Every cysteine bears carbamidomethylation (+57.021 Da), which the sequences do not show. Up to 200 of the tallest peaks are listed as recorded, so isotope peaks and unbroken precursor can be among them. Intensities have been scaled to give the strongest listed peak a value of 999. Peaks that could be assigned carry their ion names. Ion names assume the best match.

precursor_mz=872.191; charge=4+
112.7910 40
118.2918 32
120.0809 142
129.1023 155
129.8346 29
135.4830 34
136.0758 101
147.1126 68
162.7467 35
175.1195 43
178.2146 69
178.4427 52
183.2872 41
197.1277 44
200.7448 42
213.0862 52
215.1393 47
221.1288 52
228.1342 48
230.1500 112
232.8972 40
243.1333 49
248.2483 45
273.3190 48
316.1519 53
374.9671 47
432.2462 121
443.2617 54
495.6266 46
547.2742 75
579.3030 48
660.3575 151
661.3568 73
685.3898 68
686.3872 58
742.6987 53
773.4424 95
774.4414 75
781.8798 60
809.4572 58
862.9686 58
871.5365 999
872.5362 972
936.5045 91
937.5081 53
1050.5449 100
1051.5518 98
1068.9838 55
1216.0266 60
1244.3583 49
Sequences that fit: unassigned
Neutral mass: 3484.735 Da

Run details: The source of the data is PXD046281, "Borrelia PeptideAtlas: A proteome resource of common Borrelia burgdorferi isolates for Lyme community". The sample derives from Borreliella burgdorferi. The sample: run type: fraction series; strain: B31-5A4; extract: total proteome, high pH reversed-phase fractionation; fraction: fraction 3.